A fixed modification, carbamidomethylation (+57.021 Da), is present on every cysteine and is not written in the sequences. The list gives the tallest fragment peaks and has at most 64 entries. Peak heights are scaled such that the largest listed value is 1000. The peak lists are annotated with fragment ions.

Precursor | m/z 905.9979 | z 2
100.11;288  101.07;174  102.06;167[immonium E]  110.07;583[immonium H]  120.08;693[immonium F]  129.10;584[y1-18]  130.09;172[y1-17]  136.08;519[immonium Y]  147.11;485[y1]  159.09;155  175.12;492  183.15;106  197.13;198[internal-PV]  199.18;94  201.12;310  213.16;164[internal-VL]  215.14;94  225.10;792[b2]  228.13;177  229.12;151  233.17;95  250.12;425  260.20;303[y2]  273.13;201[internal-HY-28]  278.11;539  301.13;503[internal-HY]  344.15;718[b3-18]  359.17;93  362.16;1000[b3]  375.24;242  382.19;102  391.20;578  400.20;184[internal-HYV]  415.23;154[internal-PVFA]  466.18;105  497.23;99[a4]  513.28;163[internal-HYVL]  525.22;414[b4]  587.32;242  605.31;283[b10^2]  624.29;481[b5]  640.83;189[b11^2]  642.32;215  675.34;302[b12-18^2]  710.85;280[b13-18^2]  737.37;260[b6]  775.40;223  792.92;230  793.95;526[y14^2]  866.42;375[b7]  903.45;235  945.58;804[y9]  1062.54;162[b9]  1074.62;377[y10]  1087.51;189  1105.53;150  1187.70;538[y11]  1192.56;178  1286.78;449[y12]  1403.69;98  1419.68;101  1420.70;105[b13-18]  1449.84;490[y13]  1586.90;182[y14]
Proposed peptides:
1) SHHYVLEPVFASALLK | 99%
Chemical formula: C86H131N21O22
Theoretical neutral mass: 1809.9778 Da
Precursor mass error: +1.9 ppm
Matched intensity: 70%
Cleavages seen: 11 of 15
Species: Homo sapiens
Observed mass: 1809.981 Da
Residues the ladder does not order: S1-H2, P8-V9, S12-L14

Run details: The biological source of the sample is Homo sapiens. Experimental condition: material: bladder tissue; method: LC-MS/MS, Q Exactive HF. Proteins were cut into peptides with trypsin. Fragmentation used: HCD.